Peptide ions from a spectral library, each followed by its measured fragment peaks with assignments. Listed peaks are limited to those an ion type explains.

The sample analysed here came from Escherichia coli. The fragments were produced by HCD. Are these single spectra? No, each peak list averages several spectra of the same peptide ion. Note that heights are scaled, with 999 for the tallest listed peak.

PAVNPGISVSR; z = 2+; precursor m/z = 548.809
112.0871 ... 17 = imm R-17; 141.1021 ... 461 = a2; 155.0813 ... 35 = int(PG); 158.0922 ... 23 = y1-17; 169.0970 ... 999 = b2; 175.1188 ... 133 = y1;
186.1235 ... 32 = int(VN-28); 201.1232 ... 15 = int(IS); 212.1027 ... 60 = int(NP); 214.1184 ... 52 = int(VN); 240.1703 ... 46 = a3; 245.1247 ... 22 = y2-17;
262.1506 ... 30 = y2; 268.1652 ... 301 = b3; 269.1244 ... 15 = int(NPG); 285.1560 ... 31 = int(AVN); 355.1966 ... 19 = int(PGIS); 358.2081 ... 140 = y7^2+;
361.2194 ... 21 = y3; 365.1812 ... 45 = b4-17; 406.7179 ... 14 = y8-17^2+; 415.2301 ... 18 = y8^2+; 448.2511 ... 105 = y4; 462.2356 ... 13 = b5-17;
540.2955 ... 29 = precursor-17^2+; 561.3358 ... 38 = y5; 618.3566 ... 123 = y6; 697.3987 ... 28 = y7-18; 698.3845 ... 45 = y7-17; 715.4089 ... 998 = y7;
811.4412 ... 24 = y8-18; 812.4282 ... 42 = y8-17; 829.4516 ... 462 = y8; 928.5199 ... 289 = y9; 999.5570 ... 156 = y10
Reliability: 0.99

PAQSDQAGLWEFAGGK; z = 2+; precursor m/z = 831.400
120.0810 ... 776 = imm F; 129.1024 ... 726 = y1-18; 130.0864 ... 283 = y1-17; 141.1023 ... 825 = a2; 143.1180 ... 130 = int(GL-28); 147.1128 ... 438 = y1;
159.0916 ... 343 = imm W; 169.0972 ... 780 = b2; 171.1128 ... 298 = int(GL); 186.1235 ... 290 = y2-18; 204.1344 ... 401 = y2; 216.0981 ... 184 = int(QS);
242.1501 ... 147 = int(AGL); 244.0924 ... 282 = int(DQ); 261.1557 ... 947 = y3; 269.1609 ... 154 = a3; 297.1556 ... 999 = b3; 316.1279 ... 197 = int(WE);
332.1928 ... 747 = y4; 384.1886 ... 184 = b4; 479.2616 ... 815 = y5; 481.2032 ... 138 = b5-18; 499.2148 ... 410 = b5; 608.3041 ... 413 = y6;
627.2734 ... 116 = b6; 698.3113 ... 147 = b7; 738.3452 ... 158 = y14-18^2+; 794.3841 ... 584 = y7; 868.4152 ... 137 = b9; 907.4656 ... 163 = y8;
964.4862 ... 672 = y9; 1035.5277 ... 432 = y10; 1146.5614 ... 170 = y11-17; 1163.5861 ... 264 = y11; 1278.6135 ... 221 = y12; 1365.6436 ... 450 = y13
Reliability: 0.99

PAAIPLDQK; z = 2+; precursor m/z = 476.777
129.1025 ... 321 = y1-18; 130.0866 ... 148 = y1-17; 141.1023 ... 428 = a2; 147.1129 ... 289 = y1; 169.0972 ... 557 = b2; 240.1343 ... 999 = b3;
244.0937 ... 44 = int(DQ); 257.1608 ... 184 = y2-18; 258.1444 ... 278 = y2-17; 275.1710 ... 197 = y2; 325.2234 ... 234 = a4; 326.1715 ... 263 = int(PLD);
353.2190 ... 94 = b4; 390.1986 ... 165 = y3; 454.2311 ... 148 = int(PLDQ); 503.2862 ... 56 = y4; 582.3260 ... 66 = y5-18; 583.3107 ... 63 = y5-17;
600.3355 ... 877 = y5; 713.4214 ... 70 = y6; 784.4587 ... 82 = y7; 855.4967 ... 101 = y8
Reliability: 0.99